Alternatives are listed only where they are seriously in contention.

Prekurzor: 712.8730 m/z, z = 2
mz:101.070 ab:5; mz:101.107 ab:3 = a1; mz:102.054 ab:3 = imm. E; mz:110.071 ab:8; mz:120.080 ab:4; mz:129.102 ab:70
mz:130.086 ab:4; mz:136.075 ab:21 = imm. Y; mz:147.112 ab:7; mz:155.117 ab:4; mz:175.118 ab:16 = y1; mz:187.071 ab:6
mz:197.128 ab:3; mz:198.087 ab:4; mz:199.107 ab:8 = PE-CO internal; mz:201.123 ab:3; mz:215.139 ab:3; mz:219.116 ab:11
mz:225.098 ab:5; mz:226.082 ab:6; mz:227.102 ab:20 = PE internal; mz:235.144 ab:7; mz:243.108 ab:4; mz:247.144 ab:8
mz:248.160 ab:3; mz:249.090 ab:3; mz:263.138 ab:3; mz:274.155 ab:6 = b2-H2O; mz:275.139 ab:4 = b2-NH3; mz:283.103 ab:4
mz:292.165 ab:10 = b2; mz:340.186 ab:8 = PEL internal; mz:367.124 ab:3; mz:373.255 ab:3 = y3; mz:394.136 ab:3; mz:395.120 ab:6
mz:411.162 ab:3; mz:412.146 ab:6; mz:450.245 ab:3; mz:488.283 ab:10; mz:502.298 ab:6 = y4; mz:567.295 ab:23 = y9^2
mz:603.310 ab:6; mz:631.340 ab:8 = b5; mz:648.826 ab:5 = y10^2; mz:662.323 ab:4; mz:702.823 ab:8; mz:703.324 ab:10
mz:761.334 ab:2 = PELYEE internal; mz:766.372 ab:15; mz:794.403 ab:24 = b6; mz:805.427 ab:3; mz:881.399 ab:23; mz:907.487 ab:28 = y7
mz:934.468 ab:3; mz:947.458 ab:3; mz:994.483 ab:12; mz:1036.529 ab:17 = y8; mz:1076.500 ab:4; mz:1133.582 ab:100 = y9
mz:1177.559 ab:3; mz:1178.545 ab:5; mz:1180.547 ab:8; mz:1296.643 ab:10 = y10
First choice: KYPELYEEVVR (0.99)
Modifications: none
Calculated monoisotopic mass: 1423.7347 Da
Mass error: -2.3 ppm
Share of listed intensity explained: 51%
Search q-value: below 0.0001
Neutral mass: 1423.731 Da
Probably co-isolated: QNGEIDYDALER, charge 2, m/z 711.83; its peaks: b2 243.108, y4 488.283, y5 603.310, y6 766.372, y7 881.399, y8 994.483, y10 1180.547

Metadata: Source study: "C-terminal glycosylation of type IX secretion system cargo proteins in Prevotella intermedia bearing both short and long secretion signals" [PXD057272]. The material is from Prevotella intermedia ATCC 25611 = DSM 20706. Sample conditions: strain: ATCC 25611; medium: brain-heart infusion and tryptic soy broth with hemin, vitamin K and cysteine; time: 24 h growth. Proteolysis: trypsin. The instrument was Orbitrap Fusion Lumos.